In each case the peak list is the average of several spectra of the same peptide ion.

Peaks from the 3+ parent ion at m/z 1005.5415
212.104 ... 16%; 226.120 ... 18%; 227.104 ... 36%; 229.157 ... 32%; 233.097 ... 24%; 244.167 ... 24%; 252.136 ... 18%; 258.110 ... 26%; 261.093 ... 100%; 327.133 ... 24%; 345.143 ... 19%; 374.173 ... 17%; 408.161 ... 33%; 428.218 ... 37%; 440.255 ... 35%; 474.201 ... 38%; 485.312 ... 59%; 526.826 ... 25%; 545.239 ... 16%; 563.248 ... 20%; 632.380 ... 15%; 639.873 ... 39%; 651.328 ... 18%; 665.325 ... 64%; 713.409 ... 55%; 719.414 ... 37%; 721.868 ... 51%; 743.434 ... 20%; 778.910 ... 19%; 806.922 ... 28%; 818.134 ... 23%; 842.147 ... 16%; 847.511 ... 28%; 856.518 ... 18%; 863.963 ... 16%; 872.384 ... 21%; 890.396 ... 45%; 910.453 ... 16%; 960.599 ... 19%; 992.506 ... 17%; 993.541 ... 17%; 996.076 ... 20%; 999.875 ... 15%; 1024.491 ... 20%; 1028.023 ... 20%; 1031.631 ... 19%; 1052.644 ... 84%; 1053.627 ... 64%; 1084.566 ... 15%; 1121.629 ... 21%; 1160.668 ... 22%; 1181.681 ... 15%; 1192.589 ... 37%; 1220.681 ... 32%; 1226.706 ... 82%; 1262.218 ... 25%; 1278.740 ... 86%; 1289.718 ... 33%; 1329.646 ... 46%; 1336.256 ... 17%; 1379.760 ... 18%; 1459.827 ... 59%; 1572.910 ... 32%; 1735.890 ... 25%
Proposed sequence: DAASFAPLHNPAHLIGIEEALKSFPQLK, 99%
PTMs: none
Chemical formula: C139H216N36O39
Calculated monoisotopic mass: 3013.6025 Da
Explained intensity: 49%
Source protein: Acetate kinase (ackA, P0A6A3)
Protein's organism: Escherichia coli
Order not fixed by the main ion series: D1-A3, P7-L8, P11-A12, P25-K28
Explained peaks: 1226.706 y22++ | 665.325 b13++ | 485.312 y4 | 1459.827 y13 | 721.868 b14++ | 1329.646 b13 | 474.201 b5-H2O | 719.414 y6 | 1192.589 b12 | 1289.718 y11 | 1572.910 y14 | 806.922 b16++ | 847.511 y7 | 258.110 b3 | 1262.218 y23++ | 327.133 b4-H2O | 1160.668 y10 | 1121.629 y20++ | 1028.023 b20++ | 1024.491 b10 | 996.076 y18++ | 563.248 b6 | 1031.631 y9 | 345.143 b4 | 960.599 y8 | 226.120 internal-PQ | 992.506 b19++ | 545.239 b6-H2O | 910.453 b9 | 212.104 internal-NP | 632.380 y5 | 999.875 prec-NH3+++ | 1084.566 b21++

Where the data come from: The sample comes from Escherichia coli. Frag. method: HCD.